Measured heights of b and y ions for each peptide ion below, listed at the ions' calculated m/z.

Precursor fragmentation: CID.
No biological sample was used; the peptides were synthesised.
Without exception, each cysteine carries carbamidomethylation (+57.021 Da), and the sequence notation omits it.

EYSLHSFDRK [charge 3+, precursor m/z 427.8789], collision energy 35
147.113	1	y1
152.111	33	y2^2+
209.624	1	y3^2+
283.158	2	y4^2+
293.113	4	b2
303.214	4	y2
315.648	1	b5^2+
326.674	16	y5^2+
359.164	1	b6^2+
380.145	1	b3
395.204	38	y6^2+
418.241	8	y3
451.746	20	y7^2+
490.211	2	b8^2+
493.229	1	b4
495.262	100	y8^2+
565.309	2	y4
568.262	8	b9^2+
630.288	1	b5
652.341	2	y5
717.320	1	b6
864.389	1	b7
979.416	1	b8

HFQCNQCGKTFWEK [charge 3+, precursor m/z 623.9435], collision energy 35
276.155	11	y2
285.135	43	b2
287.116	3	b4^2+
305.155	1	y4^2+
344.137	5	b5^2+
408.166	17	b6^2+
413.193	10	b3
419.727	3	y6^2+
448.237	5	y7^2+
462.235	19	y3
488.182	7	b7^2+
516.692	4	b8^2+
528.253	15	y8^2+
573.224	14	b4
592.282	10	y9^2+
609.303	17	y4
631.264	2	b10^2+
649.303	7	y10^2+
687.267	21	b5
704.798	13	b11^2+
710.351	29	y5
729.319	35	y11^2+
793.348	89	y12^2+
797.838	10	b12^2+
815.325	22	b6
838.446	5	y6
862.359	27	b13^2+
866.882	100	y13^2+
895.467	31	y7
975.356	14	b7
1032.377	10	b8
1055.498	18	y8
1160.472	3	b9
1183.556	2	y9
1261.520	1	b10
1297.599	1	y10
1408.589	2	b11
1457.630	2	y11
1594.668	1	b12

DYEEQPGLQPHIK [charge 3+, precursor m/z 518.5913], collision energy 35
147.113	1	y1
199.132	2	y3^2+
247.658	1	y4^2+
260.197	4	y2
279.098	22	b2
311.687	3	y5^2+
368.229	2	y6^2+
397.256	3	y3
408.140	9	b3
445.266	40	y8^2+
494.309	21	y4
509.296	92	y9^2+
537.183	6	b4
573.817	32	y10^2+
622.367	8	y5
638.338	100	y11^2+
665.241	9	b5
704.331	14	b12^2+
719.870	4	y12^2+
735.451	3	y6
762.294	2	b6
792.473	3	y7
819.316	2	b7
889.525	14	y8
932.400	1	b8
1060.458	1	b9
1294.570	1	b11

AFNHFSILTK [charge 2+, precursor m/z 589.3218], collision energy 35
219.113	6	b2
248.160	18	y2
333.156	3	b3
352.661	1	b6^2+
354.718	1	y6^2+
361.245	15	y3
409.203	1	b7^2+
423.248	21	y7^2+
470.215	18	b4
474.329	7	y4
480.269	100	y8^2+
516.269	5	b9^2+
553.803	28	y9^2+
561.361	36	y5
617.283	20	b5
704.315	8	b6
708.429	68	y6
817.399	21	b7
845.488	53	y7
930.483	41	b8
959.531	33	y8
1031.531	19	b9
1106.599	1	y9

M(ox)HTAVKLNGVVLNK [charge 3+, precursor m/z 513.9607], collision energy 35
147.113	2	y1
229.097	7	b4^2+
237.158	1	y4^2+
261.156	9	y2
285.102	30	b2
315.203	11	y6^2+
372.224	5	y7^2+
374.240	10	y3
386.149	20	b3
399.221	23	b7^2+
428.766	22	y8^2+
456.242	34	b8^2+
457.186	44	b4
473.308	18	y4
484.753	16	b9^2+
492.814	99	y9^2+
534.287	13	b10^2+
542.348	17	y10^2+
556.255	20	b5
572.377	13	y5
577.866	50	y11^2+
583.821	18	b11^2+
628.390	100	y12^2+
629.398	40	y6
640.363	32	b12^2+
684.350	23	b6
696.920	26	y13^2+
697.385	26	b13^2+
743.441	20	y7
797.434	1	b7
856.525	9	y8
911.477	2	b8
968.498	1	b9
984.620	1	y9
1067.567	1	b10
1166.635	1	b11

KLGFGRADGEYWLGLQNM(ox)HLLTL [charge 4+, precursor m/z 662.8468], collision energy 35
233.150	10	y2
242.186	1	b2
244.150	1	b7^3+
299.208	1	b3
301.500	1	b9^3+
330.203	1	b6^2+
344.514	1	b10^3+
346.234	1	y3
423.235	1	b8^2+
429.231	1	y7^2+
446.276	1	b4
451.746	1	b9^2+
459.318	1	y4
460.895	2	b12^3+
498.589	1	b13^3+
503.298	1	b5
516.267	1	b10^2+
517.597	3	b14^3+
549.802	3	y9^2+
555.291	4	b15^3+
578.313	2	y10^2+
596.377	2	y5
597.799	13	b11^2+
597.977	13	b16^3+
634.855	5	y11^2+
635.992	3	b17^3+
659.399	1	b6
685.004	3	b18^3+
690.838	6	b12^2+
716.030	1	y18^3+
730.690	9	b19^3+
735.037	1	y19^3+
743.412	1	y6
747.380	9	b13^2+
768.385	22	b20^3+
775.891	17	b14^2+
784.060	1	y20^3+
803.067	1	y21^3+
809.427	1	y13^2+
832.433	4	b15^2+
839.762	100	b22^3+
840.762	18	y22^3+
845.463	1	b8
857.455	3	y7
873.948	1	y14^2+
896.462	2	b16^2+
902.459	1	y15^2+
902.484	1	b9
953.484	1	b17^2+
985.514	2	y8
995.491	1	y17^2+
1073.541	1	y18^2+
1095.531	1	b19^2+
1098.598	1	y9
1152.073	1	b20^2+
1155.619	1	y10
1175.586	1	y20^2+
1194.590	1	b11
1208.615	1	b21^2+
1260.639	1	y22^2+
1380.670	1	b12